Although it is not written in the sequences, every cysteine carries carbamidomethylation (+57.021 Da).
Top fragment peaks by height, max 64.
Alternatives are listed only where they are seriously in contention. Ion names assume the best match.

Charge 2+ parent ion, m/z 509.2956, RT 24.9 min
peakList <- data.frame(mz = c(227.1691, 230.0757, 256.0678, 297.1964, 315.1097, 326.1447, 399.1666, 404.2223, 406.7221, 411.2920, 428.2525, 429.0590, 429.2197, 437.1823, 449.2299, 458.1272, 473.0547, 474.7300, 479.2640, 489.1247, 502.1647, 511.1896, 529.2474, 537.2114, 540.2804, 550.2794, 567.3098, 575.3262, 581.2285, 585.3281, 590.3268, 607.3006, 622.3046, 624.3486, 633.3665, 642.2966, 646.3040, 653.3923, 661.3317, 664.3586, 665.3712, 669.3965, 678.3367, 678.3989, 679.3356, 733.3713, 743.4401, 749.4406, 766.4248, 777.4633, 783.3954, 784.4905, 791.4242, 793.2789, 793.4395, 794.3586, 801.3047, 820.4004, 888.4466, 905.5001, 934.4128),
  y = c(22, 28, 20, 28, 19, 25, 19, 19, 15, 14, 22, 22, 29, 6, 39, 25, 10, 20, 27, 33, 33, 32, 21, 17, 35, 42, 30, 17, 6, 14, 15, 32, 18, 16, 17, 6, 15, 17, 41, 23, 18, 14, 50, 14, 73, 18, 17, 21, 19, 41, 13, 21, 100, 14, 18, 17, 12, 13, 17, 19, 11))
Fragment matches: {"449.2299": "y5", "550.2794": "y6 +T", "607.3006": "y7 +G", "678.3367": "y8 +A", "791.4242": "y9 +I", "411.2920": "b4"}
Leading candidate: LLIAGTTGSGK
Conf.: very strong
Formula: C44H80N12O15
Precursor error: -9.8 ppm
Intensity explained: 19%
Bond coverage: 5 of 10
Observed mass: 1016.577 Da
Specificity: one end was not made by the enzyme
Order taken from the database: T7-K11

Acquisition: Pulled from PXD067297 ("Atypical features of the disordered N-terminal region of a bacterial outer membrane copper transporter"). Derived from Caulobacter vibrioides NA1000. The sample: strain: NA1000; medium: PYE. Proteins were cut into peptides with trypsin. MS instrument: timsTOF Pro.